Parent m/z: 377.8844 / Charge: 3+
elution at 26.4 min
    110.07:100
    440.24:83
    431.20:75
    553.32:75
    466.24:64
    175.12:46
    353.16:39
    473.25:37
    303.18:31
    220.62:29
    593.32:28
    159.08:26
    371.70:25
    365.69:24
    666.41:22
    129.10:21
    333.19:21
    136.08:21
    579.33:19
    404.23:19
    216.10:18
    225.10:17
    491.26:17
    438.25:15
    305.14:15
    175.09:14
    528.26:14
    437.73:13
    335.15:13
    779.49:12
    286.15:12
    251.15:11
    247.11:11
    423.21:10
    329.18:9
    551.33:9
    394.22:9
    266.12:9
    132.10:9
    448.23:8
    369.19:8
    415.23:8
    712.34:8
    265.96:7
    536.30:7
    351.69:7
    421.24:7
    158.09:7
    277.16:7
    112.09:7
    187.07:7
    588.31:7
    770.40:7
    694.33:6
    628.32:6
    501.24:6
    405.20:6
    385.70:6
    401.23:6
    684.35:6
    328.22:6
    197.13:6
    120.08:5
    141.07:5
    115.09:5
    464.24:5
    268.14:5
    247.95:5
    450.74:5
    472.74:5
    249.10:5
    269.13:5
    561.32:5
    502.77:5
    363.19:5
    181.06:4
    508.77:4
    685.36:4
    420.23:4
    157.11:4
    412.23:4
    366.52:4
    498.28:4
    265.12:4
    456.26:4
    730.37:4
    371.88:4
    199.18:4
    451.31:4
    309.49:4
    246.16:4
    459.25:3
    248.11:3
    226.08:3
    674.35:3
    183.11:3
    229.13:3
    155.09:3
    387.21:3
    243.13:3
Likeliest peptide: HSQLILHQR, 50%; alternatively HSQLIIHQR, 50%
The I/L forms fit the peaks equally well.
Measured neutral mass: 1130.631 Da
Marked peaks, assuming the first: 110.07 -> Imm-H; 112.09 -> Imm-R-NH3; 157.11 -> y1-H2O; 158.09 -> y1-NH3; 175.12 -> y1; 216.10 -> int. SQ; 220.62 -> y3²⁺; 225.10 -> b2; 251.15 -> int. LH; 266.12 -> int. HQ; 277.16 -> y4²⁺; 286.15 -> y2-NH3; 303.18 -> y2; 329.18 -> int. SQL; 335.15 -> b3-H2O; 353.16 -> b3; 371.88 -> precursor-H2O³⁺; 423.21 -> y3-NH3; 438.25 -> a4; 440.24 -> y3; 448.23 -> b4-H2O; 466.24 -> b4; 536.30 -> y4-NH3; 551.33 -> a5; 553.32 -> y4; 561.32 -> b5-H2O; 579.33 -> b5; 666.41 -> y5; 779.49 -> y6

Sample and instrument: This sample is of Homo sapiens origin. Sample details: extract: HLA-I bound peptides (immunoprecipitation). The peptides were measured without protease digestion. The measurements used Orbitrap Fusion Lumos as the mass spectrometer and HCD for fragmentation.